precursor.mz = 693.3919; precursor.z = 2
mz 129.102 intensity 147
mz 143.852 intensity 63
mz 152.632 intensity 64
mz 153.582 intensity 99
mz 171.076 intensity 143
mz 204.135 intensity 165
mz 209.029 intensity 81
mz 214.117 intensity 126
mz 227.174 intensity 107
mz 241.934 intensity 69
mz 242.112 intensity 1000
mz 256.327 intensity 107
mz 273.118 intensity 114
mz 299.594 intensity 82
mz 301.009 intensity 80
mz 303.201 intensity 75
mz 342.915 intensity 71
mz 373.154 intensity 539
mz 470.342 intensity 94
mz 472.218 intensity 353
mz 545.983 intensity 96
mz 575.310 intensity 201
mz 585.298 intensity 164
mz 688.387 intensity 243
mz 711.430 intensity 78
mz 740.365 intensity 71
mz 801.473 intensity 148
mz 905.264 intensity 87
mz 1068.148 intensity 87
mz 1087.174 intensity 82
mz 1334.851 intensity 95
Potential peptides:
1) [Formyl]-AAAMVLIITGNVGK (prob. 90%)
Formula: C61H108N16O18S
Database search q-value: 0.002
Source protein: Putative Nitrite oxidoreductase, alpha subunit (NITMOv2_4538, A0A0K2GJY5)
Residues: 542-555
Organism: Nitrospira moscoviensis
Order not fixed by the main ion series: A1-A2, T9-N11, G13-K14
Peak labels: 204.135 -> y2, 303.201 -> y3, 575.310 -> y6, 688.387 -> y7, 801.473 -> y8, 171.076 -> b2, 242.112 -> b3, 373.154 -> b4, 472.218 -> b5, 585.298 -> b6, 129.102 -> y1-H2O, 214.117 -> a3, 227.174 -> int(LI), 273.118 -> int(TGN)

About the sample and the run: The sample originates from Nitrospira moscoviensis. Experimental condition: run type: fraction series; strain: M-1; genome: NZ_CP011801.1; material: cells; medium: NOB mineral salts medium with nitrite; setting: membrane bioreactor, steady state; extract: soluble protein fraction, high pH reversed-phase fractionated; fraction: high pH fraction 2. Proteins were subjected to digestion with trypsin. Analysis was carried out on Q Exactive.